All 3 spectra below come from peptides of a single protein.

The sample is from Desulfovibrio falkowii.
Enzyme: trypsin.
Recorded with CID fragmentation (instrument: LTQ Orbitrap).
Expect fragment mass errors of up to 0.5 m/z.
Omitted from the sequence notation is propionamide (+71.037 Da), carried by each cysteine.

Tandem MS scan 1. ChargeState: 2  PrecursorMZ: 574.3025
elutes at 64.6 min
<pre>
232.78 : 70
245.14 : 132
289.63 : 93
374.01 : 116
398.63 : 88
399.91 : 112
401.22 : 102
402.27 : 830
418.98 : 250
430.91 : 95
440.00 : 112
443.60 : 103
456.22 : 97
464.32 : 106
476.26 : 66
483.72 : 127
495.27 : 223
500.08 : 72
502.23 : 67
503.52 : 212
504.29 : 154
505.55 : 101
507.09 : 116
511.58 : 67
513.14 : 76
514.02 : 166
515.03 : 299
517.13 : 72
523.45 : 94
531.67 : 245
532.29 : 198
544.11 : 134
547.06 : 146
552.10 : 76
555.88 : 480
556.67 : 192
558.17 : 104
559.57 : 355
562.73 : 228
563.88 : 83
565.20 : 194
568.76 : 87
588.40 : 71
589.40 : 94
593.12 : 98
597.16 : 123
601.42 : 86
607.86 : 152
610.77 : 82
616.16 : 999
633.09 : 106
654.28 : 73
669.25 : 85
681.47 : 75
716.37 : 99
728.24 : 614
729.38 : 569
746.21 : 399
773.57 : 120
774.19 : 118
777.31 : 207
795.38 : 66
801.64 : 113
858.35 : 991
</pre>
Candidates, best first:
#1 TGMEITIPASK | 0.99
Fragment matches: y4 = 402.27; y6 = 616.16; y8 = 858.35; y9++ = 495.27; b4 = 418.98; b5 = 532.29; b6 = 633.09; b7 = 746.21; b5-H2O = 514.02; b7-H2O = 728.24; precursor-H2O++ = 565.20

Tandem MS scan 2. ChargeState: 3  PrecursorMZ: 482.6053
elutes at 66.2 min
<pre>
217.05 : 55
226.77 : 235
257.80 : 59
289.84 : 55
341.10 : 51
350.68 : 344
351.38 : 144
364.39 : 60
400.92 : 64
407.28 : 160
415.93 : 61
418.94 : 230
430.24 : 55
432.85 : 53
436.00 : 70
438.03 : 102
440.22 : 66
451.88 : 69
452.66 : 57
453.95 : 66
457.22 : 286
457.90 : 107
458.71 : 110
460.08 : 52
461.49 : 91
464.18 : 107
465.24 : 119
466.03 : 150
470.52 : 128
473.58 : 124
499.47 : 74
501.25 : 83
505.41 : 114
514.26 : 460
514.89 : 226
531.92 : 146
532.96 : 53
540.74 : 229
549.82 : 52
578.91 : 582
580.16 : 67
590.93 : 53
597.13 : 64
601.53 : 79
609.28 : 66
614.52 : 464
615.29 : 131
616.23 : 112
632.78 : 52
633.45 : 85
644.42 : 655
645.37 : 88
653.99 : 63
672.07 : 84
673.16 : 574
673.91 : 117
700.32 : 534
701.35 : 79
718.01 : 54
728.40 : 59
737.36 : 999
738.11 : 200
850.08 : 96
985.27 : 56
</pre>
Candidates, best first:
#1 TGMEITIPASKVAK | 0.99
Fragment matches: y7 = 700.32; y7++ = 350.68; y8++ = 407.28; y10++ = 514.26; y11++ = 578.91; y12++ = 644.42; y13++ = 673.16; b3 = 289.84; b4 = 418.94; b10++ = 501.25; b12++ = 614.52; b4-H2O = 400.92; y9++ or b9++ = 457.90; b5 or y5 = 531.92; y7 isotope = 701.35

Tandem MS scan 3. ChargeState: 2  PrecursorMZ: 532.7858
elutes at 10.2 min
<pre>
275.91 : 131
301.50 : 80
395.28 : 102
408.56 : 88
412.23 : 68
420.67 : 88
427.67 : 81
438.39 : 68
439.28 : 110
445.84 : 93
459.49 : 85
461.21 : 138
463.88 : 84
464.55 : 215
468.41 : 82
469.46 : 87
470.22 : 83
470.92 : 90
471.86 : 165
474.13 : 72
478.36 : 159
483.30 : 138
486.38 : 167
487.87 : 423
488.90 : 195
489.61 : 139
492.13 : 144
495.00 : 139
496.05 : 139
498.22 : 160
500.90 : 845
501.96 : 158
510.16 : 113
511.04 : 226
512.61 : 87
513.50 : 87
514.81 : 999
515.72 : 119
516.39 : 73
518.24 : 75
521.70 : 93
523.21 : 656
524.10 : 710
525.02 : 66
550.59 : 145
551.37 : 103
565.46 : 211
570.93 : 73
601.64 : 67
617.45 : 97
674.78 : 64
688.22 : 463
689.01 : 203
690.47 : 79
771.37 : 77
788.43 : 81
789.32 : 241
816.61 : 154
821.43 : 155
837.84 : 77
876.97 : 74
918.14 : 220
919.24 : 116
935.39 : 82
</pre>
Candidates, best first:
#1 M(ox)TKAELVEK | 0.99
Fragment matches: y2 = 275.91; y4 = 487.87; y6 = 688.22; y7++ = 408.56; b7 = 789.32; b8 = 918.14; b7-H2O = 771.37; precursor-H2O++ = 524.10; b8 isotope = 919.24

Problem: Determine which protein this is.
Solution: HU family DNA-binding protein (Defa_26340, A0ABQ0EBX0).

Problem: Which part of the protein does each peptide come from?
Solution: MTKAELVEK (1-9), TGMEITIPASK (66-76), TGMEITIPASKVAK (66-79).

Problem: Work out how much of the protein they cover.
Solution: 25%, that is 23 of 91 residues.